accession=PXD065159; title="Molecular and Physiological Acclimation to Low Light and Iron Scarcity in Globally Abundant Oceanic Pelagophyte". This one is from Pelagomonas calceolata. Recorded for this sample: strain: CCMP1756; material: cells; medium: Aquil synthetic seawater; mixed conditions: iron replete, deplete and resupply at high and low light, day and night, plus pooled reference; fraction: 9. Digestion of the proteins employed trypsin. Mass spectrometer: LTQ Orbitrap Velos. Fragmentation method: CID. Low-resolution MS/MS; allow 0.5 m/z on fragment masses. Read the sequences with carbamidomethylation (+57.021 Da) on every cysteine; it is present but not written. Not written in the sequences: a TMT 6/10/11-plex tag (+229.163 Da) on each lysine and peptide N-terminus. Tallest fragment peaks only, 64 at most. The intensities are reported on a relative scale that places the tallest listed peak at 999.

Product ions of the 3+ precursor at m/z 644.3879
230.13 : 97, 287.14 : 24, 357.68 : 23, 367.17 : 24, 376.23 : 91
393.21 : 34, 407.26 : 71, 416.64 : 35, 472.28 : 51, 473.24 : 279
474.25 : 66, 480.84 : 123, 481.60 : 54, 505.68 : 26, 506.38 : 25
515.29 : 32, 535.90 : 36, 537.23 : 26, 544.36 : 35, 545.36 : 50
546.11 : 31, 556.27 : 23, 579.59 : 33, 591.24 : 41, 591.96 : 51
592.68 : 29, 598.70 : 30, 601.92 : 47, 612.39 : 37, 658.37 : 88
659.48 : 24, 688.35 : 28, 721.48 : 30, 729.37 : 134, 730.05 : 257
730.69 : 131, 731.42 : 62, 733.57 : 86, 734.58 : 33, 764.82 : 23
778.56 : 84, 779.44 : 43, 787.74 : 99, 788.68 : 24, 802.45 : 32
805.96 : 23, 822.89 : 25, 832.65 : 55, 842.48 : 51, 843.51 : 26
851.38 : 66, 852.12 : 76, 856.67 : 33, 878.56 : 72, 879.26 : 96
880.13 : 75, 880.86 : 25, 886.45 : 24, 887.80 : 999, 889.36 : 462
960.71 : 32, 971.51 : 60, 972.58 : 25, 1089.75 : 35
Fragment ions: y1 +K = 376.23 | y2 +K = 733.57 | y3 +V = 832.65 | y4 +Q = 960.71 | y4²⁺ = 480.84 | y5 +E = 1089.75 | y6²⁺ +L = 601.92 | y9²⁺ +ANA = 730.05 | y10²⁺ +D = 787.74 | b1 +G = 287.14 | b3 +AD = 473.24 | b4 +A = 544.36 | b5 +N = 658.37 | b6 +A = 729.37 | b7 +L = 842.48 | b8 +E = 971.51 | b11²⁺ +QVK = 778.56 | b3 M+1 = 474.25 | b5 M+1 = 659.48 | y2 M+1 = 734.58 | b7 M+1 = 843.51 | b8 M+1 = 972.58
Possible sequences:
  GADANALEQVKK (high)
Modified residues: only the fixed ones | Formula: C76[13C]12H150N19[15N]3O25 | Calculated mass: 1930.1456 Da | Error: -1.9 ppm | Intensity explained: 35% | Bond coverage: 11 of 11 | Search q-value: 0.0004 | Source protein: PCI domain-containing protein (PCAL00307_LOCUS21293, A0A7S4EDS4) | Location: 129-140 | Taxon: Pelagomonas calceolata | Stretches of unproven order: none